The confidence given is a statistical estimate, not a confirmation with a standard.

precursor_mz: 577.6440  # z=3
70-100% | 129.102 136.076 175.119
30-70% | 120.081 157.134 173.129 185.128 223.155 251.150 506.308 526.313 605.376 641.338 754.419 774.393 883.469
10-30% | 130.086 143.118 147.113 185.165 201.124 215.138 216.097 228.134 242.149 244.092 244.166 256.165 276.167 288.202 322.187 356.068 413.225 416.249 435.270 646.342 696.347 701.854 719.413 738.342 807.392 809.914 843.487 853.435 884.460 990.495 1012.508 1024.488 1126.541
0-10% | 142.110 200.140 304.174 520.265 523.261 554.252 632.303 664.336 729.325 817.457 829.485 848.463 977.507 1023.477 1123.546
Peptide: HIALAVNEELDLHTR
Posterior probability: 99%
Alternatives: nothing close
Mods: none | Elemental formula: C75H123N23O24 | Theoretical neutral mass: 1729.9111 Da | Precursor mass error: -0.6 ppm | Intensity explained: 50% | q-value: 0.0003 | Neutral mass: 1729.910 Da | Order taken from the database: H1-I2
Annotation: int IA-CO 157.134, y1 175.119, int IA 185.128, int NE-CO 216.097, a2 223.155, int NE 244.092, b2 251.150, int ALA 256.165, y2 276.167, b3-H2O 304.174, b3 322.187, y3 413.225, b4 435.270, b5 506.308, y4 526.313, b6 605.376, y5 641.338, b7 719.413, y6 754.419, b8 848.463, y7 883.469, b9 977.507, y8 1012.508, y9 1126.541

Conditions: Protease used: trypsin. MS/MS acquired on Q Exactive HF.